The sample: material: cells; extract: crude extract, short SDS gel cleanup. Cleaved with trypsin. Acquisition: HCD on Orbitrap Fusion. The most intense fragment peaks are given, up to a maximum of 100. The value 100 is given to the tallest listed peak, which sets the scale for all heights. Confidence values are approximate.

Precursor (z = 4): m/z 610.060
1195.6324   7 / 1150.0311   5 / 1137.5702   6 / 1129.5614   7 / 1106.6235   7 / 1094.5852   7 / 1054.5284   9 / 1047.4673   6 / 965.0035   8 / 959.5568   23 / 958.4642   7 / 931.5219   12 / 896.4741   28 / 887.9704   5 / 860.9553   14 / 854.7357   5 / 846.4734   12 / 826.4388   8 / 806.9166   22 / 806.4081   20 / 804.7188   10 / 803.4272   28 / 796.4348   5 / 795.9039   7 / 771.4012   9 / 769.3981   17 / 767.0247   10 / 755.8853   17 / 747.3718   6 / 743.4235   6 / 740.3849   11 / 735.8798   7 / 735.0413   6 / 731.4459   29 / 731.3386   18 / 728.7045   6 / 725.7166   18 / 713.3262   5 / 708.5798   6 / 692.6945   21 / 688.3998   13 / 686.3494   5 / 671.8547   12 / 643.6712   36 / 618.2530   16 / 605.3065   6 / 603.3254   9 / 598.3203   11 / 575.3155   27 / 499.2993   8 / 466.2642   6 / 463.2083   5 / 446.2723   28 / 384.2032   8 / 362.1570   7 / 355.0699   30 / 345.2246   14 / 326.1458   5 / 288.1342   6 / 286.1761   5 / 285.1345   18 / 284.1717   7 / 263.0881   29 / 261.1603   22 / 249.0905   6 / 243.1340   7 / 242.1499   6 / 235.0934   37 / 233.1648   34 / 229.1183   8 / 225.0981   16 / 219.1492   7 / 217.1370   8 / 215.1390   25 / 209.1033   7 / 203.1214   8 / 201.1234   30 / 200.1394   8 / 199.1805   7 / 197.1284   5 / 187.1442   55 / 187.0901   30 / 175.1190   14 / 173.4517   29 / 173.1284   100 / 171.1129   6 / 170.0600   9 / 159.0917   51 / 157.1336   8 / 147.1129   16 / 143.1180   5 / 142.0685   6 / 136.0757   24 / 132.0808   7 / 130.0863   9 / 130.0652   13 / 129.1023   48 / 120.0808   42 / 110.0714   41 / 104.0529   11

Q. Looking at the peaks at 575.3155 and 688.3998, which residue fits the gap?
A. The gap comes to 113.0843. The residue that fits is leucine or isoleucine (L/I), residue mass 113.0841.

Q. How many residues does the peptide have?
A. Its length is 20 residues.

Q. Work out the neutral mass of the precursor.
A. First m/z − 1.00728, then × 4: 2436.211 Da.

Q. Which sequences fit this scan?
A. MMVFHALQHFTYKDIETAVR, probability 99%

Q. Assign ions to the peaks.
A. {"imm M": 104.0529, "imm H": 110.0714, "imm F": 120.0808, "imm Y": 136.0757, "y(1)": 175.1190, "a(2)": 235.0934, "b(2)": 263.0881, "y(3)": 345.2246, "b(3)": 362.1570, "int(VFH)": 384.2032, "y(4)": 446.2723, "y(8)^2+": 466.2642, "y(5)": 575.3155, "y(10)^2+": 598.3203, "y(16)^3+": 643.6712, "y(11)^2+": 671.8547, "y(6)": 688.3998, "y(17)^3+": 692.6945, "y(18)^3+": 725.7166, "y(12)^2+": 740.3849, "y(19)^3+": 769.3981, "y(13)-NH3^2+": 795.9039, "y(7)": 803.4272, "y(14)^2+": 860.9553, "y(15)^2+": 896.4741, "y(8)": 931.5219, "b(8)": 958.4642, "y(16)^2+": 965.0035, "y(9)": 1094.5852, "y(10)": 1195.6324}
Probable co-eluting peptide: IFLDPFLLNK/2 at m/z 610.36, with y(1) 147.1129, b(2) 261.1603, y(6) 731.4459, b(7) 846.4734, b(8) 959.5568, y(9) 1106.6235